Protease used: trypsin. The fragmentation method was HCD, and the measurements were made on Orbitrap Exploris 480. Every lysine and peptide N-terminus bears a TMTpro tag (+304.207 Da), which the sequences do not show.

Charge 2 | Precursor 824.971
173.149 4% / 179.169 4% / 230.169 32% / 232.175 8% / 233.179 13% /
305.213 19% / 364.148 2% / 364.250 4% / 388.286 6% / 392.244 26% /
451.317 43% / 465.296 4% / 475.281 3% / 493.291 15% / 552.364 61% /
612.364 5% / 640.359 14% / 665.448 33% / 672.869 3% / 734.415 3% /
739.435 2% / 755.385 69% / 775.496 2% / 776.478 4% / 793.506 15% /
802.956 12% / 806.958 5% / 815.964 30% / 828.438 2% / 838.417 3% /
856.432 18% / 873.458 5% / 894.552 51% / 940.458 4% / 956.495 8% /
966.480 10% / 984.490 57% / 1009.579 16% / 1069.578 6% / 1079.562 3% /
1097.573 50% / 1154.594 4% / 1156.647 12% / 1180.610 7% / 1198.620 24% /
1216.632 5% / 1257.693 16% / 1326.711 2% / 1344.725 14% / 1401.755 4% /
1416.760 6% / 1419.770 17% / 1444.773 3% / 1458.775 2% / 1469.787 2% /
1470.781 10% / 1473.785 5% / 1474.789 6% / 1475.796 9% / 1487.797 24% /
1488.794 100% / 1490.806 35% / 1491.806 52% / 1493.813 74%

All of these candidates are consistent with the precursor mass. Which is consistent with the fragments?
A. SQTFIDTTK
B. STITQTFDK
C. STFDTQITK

STFDTQITK (C).

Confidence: 99%
Assigned peaks: y1 at 451.317 | y2 at 552.364 | y3 at 665.448 | y4 at 793.506 | y5 at 894.552 | y6 at 1009.579 | y7 at 1156.647 | y8 at 1257.693 | b1 at 392.244 | b2 at 493.291 | b3 at 640.359 | b4 at 755.385 | b5 at 856.432 | b6 at 984.490 | b7 at 1097.573 | b8 at 1198.620 | y4-18 at 775.496 | y4-17 at 776.478 | b2-18 at 475.281 | b5-18 at 838.417 | b6-18 at 966.480 | b7-18 at 1079.562 | b8-18 at 1180.610 | a1 at 364.250 | a2 at 465.296 | a3 at 612.364 | a5 at 828.438 | a6 at 956.495 | a7 at 1069.578 | prec-18^2+ at 815.964 | int TFD at 364.148 | whole tag at 305.213